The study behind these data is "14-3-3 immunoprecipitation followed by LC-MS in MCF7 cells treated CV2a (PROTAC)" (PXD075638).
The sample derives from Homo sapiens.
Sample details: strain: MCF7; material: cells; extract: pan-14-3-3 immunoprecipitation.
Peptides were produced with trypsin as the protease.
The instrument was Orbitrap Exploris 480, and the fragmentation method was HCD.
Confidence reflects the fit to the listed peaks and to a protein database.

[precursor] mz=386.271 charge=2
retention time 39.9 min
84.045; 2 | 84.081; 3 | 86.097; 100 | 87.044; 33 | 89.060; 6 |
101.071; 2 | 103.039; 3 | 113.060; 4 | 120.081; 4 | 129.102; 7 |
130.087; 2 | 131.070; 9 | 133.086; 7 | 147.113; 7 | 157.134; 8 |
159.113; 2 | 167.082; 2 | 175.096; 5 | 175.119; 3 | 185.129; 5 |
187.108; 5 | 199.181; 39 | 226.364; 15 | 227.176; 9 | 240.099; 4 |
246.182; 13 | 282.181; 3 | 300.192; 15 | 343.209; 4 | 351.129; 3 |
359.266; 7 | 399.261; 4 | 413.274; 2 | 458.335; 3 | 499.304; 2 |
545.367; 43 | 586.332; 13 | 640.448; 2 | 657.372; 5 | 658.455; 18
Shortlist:
1. LLSVIVK	secure
Molecular formula: C37H70N8O9
Share of listed intensity explained: 67%
Bonds covered: 6 of 6
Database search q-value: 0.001
Precursor neutral mass: 770.527 Da
Peak assignments: 84.081 [imm K-NH3], 86.097 [imm L/I], 129.102 [y1-H2O], 130.087 [y1-NH3], 147.113 [y1], 159.113 [internal-SV-CO], 187.108 [internal-SV], 199.181 [a2], 227.176 [b2], 246.182 [y2], 282.181 [internal-LSV-H2O], 300.192 [internal-LSV], 359.266 [y3], 399.261 [internal-SVIV], 413.274 [b4], 458.335 [y4], 545.367 [y5], 658.455 [y6]